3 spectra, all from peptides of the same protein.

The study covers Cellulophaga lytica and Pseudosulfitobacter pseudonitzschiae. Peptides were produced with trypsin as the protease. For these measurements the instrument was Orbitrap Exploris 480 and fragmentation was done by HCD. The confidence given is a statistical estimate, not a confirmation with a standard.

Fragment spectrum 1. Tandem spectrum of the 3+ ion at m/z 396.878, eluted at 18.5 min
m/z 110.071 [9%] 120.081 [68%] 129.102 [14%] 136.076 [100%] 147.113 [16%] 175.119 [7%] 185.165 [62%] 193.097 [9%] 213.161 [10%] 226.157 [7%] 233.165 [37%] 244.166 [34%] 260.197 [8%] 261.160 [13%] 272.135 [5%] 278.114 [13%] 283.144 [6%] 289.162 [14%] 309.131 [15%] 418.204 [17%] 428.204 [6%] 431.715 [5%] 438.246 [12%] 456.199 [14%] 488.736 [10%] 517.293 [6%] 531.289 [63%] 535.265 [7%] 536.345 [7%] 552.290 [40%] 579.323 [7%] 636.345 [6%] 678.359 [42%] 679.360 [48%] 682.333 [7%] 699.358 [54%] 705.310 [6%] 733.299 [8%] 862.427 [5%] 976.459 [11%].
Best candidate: LVGGYFNGHPK
Confidence: 99%
Fragment matches: 147.11 = y1, 244.17 = y2, 438.25 = y4, 552.29 = y5, 699.36 = y6, 862.43 = y7, 431.72 = y7++, 976.46 = y9, 488.74 = y9++, 213.16 = b2, 129.10 = y1-H2O, 226.16 = y2-H2O, 535.27 = y5-NH3, 682.33 = y6-NH3, 185.17 = a2, 278.11 = GGY internal, 309.13 = NGH internal, 456.20 = FNGH internal, 110.07 = imm. H, 120.08 = imm. F, 136.08 = imm. Y

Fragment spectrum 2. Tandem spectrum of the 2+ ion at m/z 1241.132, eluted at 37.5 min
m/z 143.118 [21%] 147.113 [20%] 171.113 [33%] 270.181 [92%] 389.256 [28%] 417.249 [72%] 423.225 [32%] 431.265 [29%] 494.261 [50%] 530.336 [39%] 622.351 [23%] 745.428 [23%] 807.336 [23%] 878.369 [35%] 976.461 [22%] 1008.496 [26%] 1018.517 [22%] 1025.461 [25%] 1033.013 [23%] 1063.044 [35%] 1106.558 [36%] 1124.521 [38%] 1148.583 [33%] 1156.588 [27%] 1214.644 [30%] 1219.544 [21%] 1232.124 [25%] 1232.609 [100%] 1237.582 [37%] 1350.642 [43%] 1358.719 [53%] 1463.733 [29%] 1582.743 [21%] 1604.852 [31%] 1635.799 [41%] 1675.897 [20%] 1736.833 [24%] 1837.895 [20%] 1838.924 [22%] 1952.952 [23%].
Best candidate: AVVFLNTTGDILNDEEQKAFEK
Confidence: 99%
Fragment matches: 147.11 = y1, 423.23 = y3, 494.26 = y4, 622.35 = y5, 1008.50 = y8, 1237.58 = y10, 1350.64 = y11, 1463.73 = y12, 1635.80 = y14, 1736.83 = y15, 1837.90 = y16, 976.46 = y17++, 1033.01 = y18++, 1106.56 = y19++, 171.11 = b2, 270.18 = b3, 417.25 = b4, 530.34 = b5, 745.43 = b7, 1018.52 = b10, 1358.72 = b13, 1219.54 = y10-H2O, 143.12 = a2, 389.26 = a4, 1232.12 = p-H2O++, 1232.61 = p-NH3++

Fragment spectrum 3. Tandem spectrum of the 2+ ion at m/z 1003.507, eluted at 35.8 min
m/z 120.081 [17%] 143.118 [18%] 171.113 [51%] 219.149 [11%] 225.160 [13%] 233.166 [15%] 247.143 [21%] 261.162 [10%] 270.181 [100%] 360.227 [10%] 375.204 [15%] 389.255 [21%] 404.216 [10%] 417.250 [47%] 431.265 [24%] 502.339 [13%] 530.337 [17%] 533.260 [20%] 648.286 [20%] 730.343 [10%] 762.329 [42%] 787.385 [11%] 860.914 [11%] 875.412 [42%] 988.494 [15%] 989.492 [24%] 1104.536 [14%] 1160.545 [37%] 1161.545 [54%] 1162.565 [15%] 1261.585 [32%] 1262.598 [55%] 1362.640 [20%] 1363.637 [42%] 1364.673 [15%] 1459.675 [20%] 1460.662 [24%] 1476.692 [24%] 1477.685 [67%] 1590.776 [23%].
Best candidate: AVVFLNTTGDILNDEEQK
Confidence: 99%
Fragment matches: 404.22 = y3, 533.26 = y4, 648.29 = y5, 762.33 = y6, 875.41 = y7, 988.49 = y8, 1160.55 = y10, 1261.59 = y11, 1362.64 = y12, 1476.69 = y13, 171.11 = b2, 270.18 = b3, 417.25 = b4, 530.34 = b5, 143.12 = a2, 389.26 = a4, 502.34 = a5, 219.15 = VF-CO internal, 233.17 = FL-CO internal, 247.14 = VF internal, 261.16 = FL internal, 360.23 = VFL internal, 375.20 = FLN internal, 120.08 = imm. F

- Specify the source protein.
  Crp/FNR family transcriptional regulator (Celly_2570, F0RIP3, Cellulophaga lytica).

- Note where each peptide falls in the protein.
  AVVFLNTTGDILNDEEQK (79-96), AVVFLNTTGDILNDEEQKAFEK (79-100), LVGGYFNGHPK (127-137).

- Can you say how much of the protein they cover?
  14% of the sequence (33 out of 241 residues).